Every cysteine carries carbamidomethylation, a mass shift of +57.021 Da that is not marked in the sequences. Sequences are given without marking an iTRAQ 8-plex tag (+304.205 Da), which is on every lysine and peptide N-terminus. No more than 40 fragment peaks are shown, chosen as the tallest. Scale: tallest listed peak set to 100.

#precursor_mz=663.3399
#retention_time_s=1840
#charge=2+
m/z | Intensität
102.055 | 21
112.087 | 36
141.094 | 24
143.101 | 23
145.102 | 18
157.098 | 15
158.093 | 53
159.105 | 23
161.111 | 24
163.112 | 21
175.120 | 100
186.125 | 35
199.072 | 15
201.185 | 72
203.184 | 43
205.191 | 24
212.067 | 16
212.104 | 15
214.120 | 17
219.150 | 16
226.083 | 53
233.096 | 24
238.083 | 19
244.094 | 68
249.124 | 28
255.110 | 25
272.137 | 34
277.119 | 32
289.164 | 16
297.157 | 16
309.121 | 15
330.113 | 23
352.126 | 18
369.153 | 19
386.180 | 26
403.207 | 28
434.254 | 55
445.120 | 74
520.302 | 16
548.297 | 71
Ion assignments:
mz,ion
175.120,y1
548.297,b2
434.254,b1
158.093,y1-NH3
112.087,immonium R-NH3
272.137,y2-NH3
403.207,y3
386.180,y3-NH3
102.055,immonium E
520.302,a2
289.164,y2
ID: ENVFENNR
How sure: firm
Runners-up: none in contention
Formula: C49[13C]7H88N17[15N]O19
Calculated monoisotopic mass: 1324.6678 Da
Precursor error: -1.9 ppm
Intensity explained: 36%
Backbone bonds with an ion: 5 of 7
Measured neutral mass: 1324.665 Da
Residues whose order the peaks leave open: V3-E5

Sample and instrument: The biological source of the sample is Rattus rattus. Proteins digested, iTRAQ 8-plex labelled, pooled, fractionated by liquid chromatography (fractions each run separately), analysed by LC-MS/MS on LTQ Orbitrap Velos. Sample details: material: INS-1E insulinoma cells; strain: INS-1E. Proteins were subjected to digestion with trypsin. Instrument = LTQ Orbitrap Velos; fragmentation = HCD.